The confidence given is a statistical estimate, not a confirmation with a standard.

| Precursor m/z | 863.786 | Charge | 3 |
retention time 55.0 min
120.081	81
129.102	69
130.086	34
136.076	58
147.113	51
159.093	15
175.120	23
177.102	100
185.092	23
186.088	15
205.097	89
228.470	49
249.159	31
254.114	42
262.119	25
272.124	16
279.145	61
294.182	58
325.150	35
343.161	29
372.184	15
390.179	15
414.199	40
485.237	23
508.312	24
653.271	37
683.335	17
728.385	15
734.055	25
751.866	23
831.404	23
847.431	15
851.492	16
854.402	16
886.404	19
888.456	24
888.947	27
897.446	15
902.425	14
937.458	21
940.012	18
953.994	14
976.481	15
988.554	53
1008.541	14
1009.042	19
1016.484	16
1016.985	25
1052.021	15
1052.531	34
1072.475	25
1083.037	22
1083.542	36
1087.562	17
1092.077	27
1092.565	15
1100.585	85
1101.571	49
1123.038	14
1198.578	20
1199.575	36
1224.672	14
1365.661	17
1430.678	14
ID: GFGQPSHLLYHQHVHTLETLFK, 0.99
Modifications: none | Share of listed intensity explained: 52% | Bonds covered: 12 of 21 | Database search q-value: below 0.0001 | Protein match: Zinc finger protein 319 (ZNF319, Q9P2F9) | Position in protein: 379-400
Peak labels:
* 177.102 = a2
* 205.097 = b2
* 1100.585 = y18(2+)
* 120.081 = imm. F
* 129.102 = y1-H2O
* 136.076 = imm. Y
* 294.182 = y2
* 988.554 = y8
* 147.113 = y1
* 1083.542 = b10-NH3
* 130.086 = y1-NH3
* 1092.077 = y18-NH3(2+)
* 262.119 = b3
* 508.312 = y4
* 751.866 = b13(2+)
* 185.092 = int PS
* 1083.037 = b19-H2O(2+)
* 1009.042 = y16(2+) 13C
* 940.012 = y15(2+)
* 683.335 = b12(2+)
* 1365.661 = b12
* 851.492 = y7
* 390.179 = b4
* 186.088 = int GQ
* 1224.672 = y10
* 1008.541 = y16(2+)

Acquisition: Biological source: Homo sapiens. Conditions of this sample: strain: HEK-293T; material: nuclear extract; extract: mNeonGreen-Trap immunoprecipitation. The proteins underwent trypsin digestion. Acquisition details: instrument Orbitrap Exploris 480, fragmentation HCD.